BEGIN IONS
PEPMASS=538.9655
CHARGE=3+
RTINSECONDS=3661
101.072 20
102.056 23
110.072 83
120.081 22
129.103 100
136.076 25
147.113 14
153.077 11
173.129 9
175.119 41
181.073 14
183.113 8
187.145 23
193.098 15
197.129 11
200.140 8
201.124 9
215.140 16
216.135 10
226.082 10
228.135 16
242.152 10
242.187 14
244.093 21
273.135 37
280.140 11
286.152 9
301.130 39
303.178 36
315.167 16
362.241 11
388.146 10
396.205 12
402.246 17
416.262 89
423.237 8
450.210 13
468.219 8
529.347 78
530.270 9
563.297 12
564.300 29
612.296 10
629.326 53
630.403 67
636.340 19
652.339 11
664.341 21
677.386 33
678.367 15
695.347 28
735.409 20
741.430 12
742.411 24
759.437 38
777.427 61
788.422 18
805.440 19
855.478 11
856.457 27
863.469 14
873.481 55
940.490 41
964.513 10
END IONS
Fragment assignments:
ion	m/z
y1	175.119
y2	303.178
y3	416.262
y4	529.347
y6	759.437
y7	873.481
b2	242.187
b6	629.326
b6++	315.167
b7	742.411
b8	856.457
y2-NH3	286.152
y6-H2O	741.430
y7-H2O	855.478
b6-NH3	612.296
int. GSNE	388.146
immonium Q	101.072
immonium E	102.056
Match: LKGSNELNETLLQR
Chance of being right: 99%
Calculated monoisotopic mass: 1613.8737 Da
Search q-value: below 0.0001
Protein match: Aromatic-L-amino-acid decarboxylase (Ddc, O88533)
Location: 413-426
Organism: Mus musculus
Neutral mass: 1613.875 Da
Likely interfering peptide: HYLFDVQR (2+), giving b2 301.130, y3 402.246, y5 664.341, y6 777.427, y7 940.490

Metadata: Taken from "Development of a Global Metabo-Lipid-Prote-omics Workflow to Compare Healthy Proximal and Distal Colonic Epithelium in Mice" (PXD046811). Organism of origin: Mus musculus. Peptides were produced with trypsin as the protease. Spectra were recorded on Q Exactive HF-X using HCD fragmentation.